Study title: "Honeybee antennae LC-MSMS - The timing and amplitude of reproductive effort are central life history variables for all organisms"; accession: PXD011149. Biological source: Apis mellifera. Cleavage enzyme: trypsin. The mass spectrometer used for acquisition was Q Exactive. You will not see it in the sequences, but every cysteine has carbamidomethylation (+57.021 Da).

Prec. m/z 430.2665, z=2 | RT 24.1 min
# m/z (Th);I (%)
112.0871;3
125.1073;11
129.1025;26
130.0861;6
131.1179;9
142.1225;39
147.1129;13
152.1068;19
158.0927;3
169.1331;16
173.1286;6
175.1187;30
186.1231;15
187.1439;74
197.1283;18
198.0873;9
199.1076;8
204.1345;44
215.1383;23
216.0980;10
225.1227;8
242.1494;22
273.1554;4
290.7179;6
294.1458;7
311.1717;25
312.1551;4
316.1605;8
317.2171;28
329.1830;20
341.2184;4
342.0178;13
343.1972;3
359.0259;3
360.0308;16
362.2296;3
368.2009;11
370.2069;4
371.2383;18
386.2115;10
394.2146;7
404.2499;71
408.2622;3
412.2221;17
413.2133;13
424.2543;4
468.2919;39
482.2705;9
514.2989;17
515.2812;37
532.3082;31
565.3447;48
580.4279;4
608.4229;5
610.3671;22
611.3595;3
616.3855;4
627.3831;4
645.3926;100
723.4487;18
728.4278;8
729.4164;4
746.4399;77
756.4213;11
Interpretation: LTLQSLGK (0.99)
PTMs: none
Chemical formula: C38H70N10O12
Theoretical neutral mass: 858.5175 Da
Intensity explained: 59%
Backbone bonds with an ion: 7 of 7
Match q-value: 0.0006
Protein's organism: Apis mellifera
Neutral mass: 858.518 Da
Annotation: 147.1129 = y1+, 204.1345 = y2+, 317.2171 = y3+, 404.2499 = y4+, 532.3082 = y5+, 645.3926 = y6+, 746.4399 = y7+, 215.1383 = b2+, 129.1025 = y1-H2O+, 130.0861 = y1-NH3+, 186.1231 = y2-H2O+, 514.2989 = y5-H2O+, 515.2812 = y5-NH3+, 627.3831 = y6-H2O+, 728.4278 = y7-H2O+, 729.4164 = y7-NH3+, 197.1283 = b2-H2O+, 187.1439 = a2+, 198.0873 = int QS-H2O, 216.0980 = int QS, 242.1494 = int LQ, 311.1717 = int LQS-H2O, 329.1830 = int LQS, 343.1972 = int TLQ